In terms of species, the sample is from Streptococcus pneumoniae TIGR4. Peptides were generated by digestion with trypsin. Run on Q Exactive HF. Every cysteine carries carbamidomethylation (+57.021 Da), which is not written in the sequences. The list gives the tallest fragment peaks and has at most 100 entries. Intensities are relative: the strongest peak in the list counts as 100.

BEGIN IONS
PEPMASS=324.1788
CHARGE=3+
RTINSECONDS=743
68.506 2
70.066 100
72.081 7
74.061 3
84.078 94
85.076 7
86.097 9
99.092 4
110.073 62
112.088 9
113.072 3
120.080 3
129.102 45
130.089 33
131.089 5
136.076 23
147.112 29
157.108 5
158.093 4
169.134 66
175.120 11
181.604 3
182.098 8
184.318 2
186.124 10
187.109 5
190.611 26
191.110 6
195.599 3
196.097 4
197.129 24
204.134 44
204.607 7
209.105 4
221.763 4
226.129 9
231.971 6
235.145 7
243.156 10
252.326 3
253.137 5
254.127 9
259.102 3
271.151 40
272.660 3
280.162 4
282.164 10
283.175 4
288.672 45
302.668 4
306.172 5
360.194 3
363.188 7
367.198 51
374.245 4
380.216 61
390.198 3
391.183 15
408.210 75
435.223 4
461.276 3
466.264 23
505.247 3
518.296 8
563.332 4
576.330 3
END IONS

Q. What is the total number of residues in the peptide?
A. A total of 8 residues.

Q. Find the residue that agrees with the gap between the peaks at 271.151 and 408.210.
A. Delta = 137.059; match: histidine (H) (residue mass 137.059).

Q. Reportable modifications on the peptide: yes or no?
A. No.

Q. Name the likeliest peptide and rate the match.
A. RNHPVYGK
Estimated probability: 0.99

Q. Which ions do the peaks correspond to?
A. y1 = 147.112; y1²⁺ = 74.061; y2 = 204.134; y3 = 367.198; y4 = 466.264; y5²⁺ = 282.164; b2 = 271.151; b3 = 408.210; b3²⁺ = 204.607; b4²⁺ = 253.137; b5²⁺ = 302.668; y1-H2O = 129.102; y1-NH3 = 130.089; y2-H2O = 186.124; y2-NH3 = 187.109; b2-NH3 = 254.127; b3-H2O = 390.198; b3-NH3 = 391.183; b3-NH3²⁺ = 196.097; a2 = 243.156; a3 = 380.216; internal PV-CO = 169.134; internal PV = 197.129; internal PVY = 360.194; imm P = 70.066; imm V = 72.081; imm H = 110.073; imm R-NH3 = 112.088; imm Y = 136.076

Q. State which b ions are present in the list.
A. b2, b3, b4 and b5.

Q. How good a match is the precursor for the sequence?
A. Using the theoretical m/z of 324.1788, one obtains an error of +0.1 ppm.

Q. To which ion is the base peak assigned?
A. m/z 70.066: imm P, the immonium ion of proline.

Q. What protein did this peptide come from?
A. Small ribosomal subunit protein uS17 (rpsQ, P0A4B3), residues 30 to 37.